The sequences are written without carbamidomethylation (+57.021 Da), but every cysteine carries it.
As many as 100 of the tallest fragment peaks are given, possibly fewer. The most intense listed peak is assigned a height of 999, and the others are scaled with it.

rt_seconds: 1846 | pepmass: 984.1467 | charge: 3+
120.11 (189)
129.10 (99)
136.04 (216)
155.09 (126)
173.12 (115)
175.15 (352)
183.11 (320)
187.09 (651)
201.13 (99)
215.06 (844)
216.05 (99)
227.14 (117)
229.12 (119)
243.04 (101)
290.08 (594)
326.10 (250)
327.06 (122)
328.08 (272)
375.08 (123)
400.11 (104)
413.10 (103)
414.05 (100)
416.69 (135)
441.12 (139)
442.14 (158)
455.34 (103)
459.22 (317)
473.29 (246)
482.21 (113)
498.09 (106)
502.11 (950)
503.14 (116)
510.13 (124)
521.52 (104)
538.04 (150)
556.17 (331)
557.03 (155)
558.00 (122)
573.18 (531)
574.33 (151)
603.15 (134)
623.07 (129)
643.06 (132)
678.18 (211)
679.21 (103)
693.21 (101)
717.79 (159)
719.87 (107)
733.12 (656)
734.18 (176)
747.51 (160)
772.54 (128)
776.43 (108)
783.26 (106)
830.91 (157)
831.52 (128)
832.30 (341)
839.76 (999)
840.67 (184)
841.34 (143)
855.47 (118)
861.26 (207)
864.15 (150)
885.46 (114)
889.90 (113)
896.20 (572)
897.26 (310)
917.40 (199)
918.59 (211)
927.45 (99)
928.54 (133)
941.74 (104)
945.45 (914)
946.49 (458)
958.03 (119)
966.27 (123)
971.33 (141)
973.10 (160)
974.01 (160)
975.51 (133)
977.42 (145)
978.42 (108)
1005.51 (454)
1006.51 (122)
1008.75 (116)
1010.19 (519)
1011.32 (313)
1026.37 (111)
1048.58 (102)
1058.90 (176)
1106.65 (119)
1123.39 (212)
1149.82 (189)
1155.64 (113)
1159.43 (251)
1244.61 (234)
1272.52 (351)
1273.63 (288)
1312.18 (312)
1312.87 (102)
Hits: {"DVIPVERPVPGIPLDDDLNYCAPDDR": "very strong"}
Calculated monoisotopic mass: 2949.4178 Da
Share of listed intensity explained: 45%
Bonds covered: 14 of 25
Protein match: LD23158p (Dmel\CG2247, Q9VYW5)
Location: 968-993
Precursor neutral mass: 2949.418 Da
Residues whose order the peaks leave open: D1-V2, P4-E6, R7-V9, P10-G11, P13-D17, P23-D24
What each peak is:
136.04 → imm. Y
175.15 → y1+
187.09 → a2+
215.06 → b2+
290.08 → y2+
328.08 → b3+
502.11 → y4+
503.14 → y4+ iso1
573.18 → y5+
574.33 → y5+ iso1
733.12 → y6+
734.18 → y6+ iso1
839.76 → y14++
896.20 → y7+
897.26 → y7+ iso1
1005.51 → b9+
1006.51 → b9+ iso1
1010.19 → y8+
1011.32 → y8+ iso1
1123.39 → y9+
1149.82 → y20++
1159.43 → b11+
1272.52 → b12+
1312.18 → y23++

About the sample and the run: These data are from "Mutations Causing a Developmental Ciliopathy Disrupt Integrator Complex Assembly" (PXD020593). The study's record names Drosophila melanogaster and Homo sapiens. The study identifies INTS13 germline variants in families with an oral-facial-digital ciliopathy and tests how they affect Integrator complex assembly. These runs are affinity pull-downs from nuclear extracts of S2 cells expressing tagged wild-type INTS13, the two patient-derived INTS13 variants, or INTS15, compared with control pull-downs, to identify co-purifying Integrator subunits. Sample details: strain: S2. Protease for the digest: trypsin. Data were collected on Orbitrap Fusion. Fragment tolerance: 0.5 m/z.